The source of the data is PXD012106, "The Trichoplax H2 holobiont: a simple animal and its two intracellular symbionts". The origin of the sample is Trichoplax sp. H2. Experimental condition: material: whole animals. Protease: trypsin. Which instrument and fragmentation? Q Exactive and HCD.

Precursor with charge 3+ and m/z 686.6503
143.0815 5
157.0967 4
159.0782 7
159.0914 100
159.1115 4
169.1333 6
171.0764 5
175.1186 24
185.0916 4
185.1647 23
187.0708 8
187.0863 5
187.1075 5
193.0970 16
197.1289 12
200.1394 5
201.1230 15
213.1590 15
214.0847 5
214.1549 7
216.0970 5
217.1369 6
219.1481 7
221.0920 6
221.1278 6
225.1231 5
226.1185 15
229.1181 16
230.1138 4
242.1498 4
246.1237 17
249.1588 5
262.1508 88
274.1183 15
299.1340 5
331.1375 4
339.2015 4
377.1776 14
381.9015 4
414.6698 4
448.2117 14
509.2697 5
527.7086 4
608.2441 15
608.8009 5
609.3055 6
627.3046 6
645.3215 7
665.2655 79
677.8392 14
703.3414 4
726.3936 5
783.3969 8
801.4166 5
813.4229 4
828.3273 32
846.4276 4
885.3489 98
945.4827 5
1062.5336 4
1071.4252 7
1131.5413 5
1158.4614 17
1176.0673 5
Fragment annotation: 157.0967 int. VG, 159.0914 Imm-W, 159.1115 int. VS-CO, 175.1186 y(1), 187.0708 int. AD, 187.1075 int. VS, 193.0970 int. GY-CO, 216.0970 y(4)-NH3++, 221.0920 int. GY, 230.1138 b(3), 246.1237 int. SW-CO, 262.1508 y(2), 274.1183 int. SW, 299.1340 b(4)-H2O, 331.1375 int. SWG, 377.1776 y(3), 414.6698 y(7)++, 448.2117 y(4), 527.7086 y(9)-NH3++, 608.2441 y(5), 627.3046 b(7)-H2O, 645.3215 b(7), 665.2655 y(6), 783.3969 b(9)-H2O, 801.4166 b(9), 828.3273 y(7), 885.3489 y(8), 1071.4252 y(9), 1158.4614 y(10)
Peptide call: AGTSTQVGVVSWGYGC[+57.0215]ADSR
Match confidence: 0.99
PTMs: carbamidomethylation on C16; Mass error: +0.9 ppm; Share of listed intensity explained: 71%; Bonds covered: 13 of 19; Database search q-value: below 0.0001; Precursor neutral mass: 2056.929 Da